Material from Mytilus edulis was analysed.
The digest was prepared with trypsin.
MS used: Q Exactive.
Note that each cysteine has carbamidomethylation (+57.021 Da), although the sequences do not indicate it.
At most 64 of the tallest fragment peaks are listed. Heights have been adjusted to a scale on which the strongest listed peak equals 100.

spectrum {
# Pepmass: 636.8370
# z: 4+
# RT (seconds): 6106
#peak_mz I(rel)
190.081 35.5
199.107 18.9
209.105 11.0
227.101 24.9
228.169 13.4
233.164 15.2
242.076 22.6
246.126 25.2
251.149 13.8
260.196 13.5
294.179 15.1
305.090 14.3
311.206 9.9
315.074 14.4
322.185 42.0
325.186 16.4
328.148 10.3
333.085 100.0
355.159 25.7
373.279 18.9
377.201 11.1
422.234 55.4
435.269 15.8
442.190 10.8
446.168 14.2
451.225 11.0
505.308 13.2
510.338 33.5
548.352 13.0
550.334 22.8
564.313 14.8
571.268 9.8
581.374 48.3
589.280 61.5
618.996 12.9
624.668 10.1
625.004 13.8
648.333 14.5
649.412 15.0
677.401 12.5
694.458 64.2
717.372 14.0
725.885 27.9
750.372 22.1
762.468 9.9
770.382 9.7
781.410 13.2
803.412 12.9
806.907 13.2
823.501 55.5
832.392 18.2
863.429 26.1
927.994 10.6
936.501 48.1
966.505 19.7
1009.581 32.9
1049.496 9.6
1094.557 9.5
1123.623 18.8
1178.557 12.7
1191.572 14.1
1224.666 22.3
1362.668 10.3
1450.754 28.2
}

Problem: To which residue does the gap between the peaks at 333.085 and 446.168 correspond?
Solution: The observed gap, 113.083, agrees with the residue mass of leucine or isoleucine (L/I), 113.084.

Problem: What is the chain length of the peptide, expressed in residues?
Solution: It has 22 residues.

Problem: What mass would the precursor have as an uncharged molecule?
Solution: Result 2543.319 Da; calc: (m/z − 1.00728) × 4.

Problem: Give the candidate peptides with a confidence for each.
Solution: DGCIVKPPVQPETNWEIAHLIK, 99%

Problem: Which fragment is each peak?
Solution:
ion	m/z
internal PE-CO	199.107
internal PE	227.101
internal VK	228.169
internal HL	251.149
y2	260.196
internal PPV	294.179
a3	305.090
b3-H2O	315.074
internal IAH	322.185
internal PVQ	325.186
internal PET	328.148
b3	333.085
internal QPE	355.159
y3	373.279
internal IAHL	435.269
internal PETN	442.190
b4	446.168
internal EIAH	451.225
y4	510.338
y5	581.374
y16(3+)	624.668
y16(3+)+i	625.004
internal PPVQPE	648.333
y6	694.458
y12-NH3(2+)	717.372
y12(2+)	725.885
b7	770.382
y7	823.501
y16-NH3(2+)	927.994
y16(2+)	936.501
b9	966.505
y8	1009.581
b10	1094.557
y9	1123.623
y10	1224.666
y12	1450.754
Likely also present: LFTFHADICTLPDTEK, charge 3, m/z 636.65; its peaks: y3 377.201, y5 589.280, y7 803.412, b7 832.392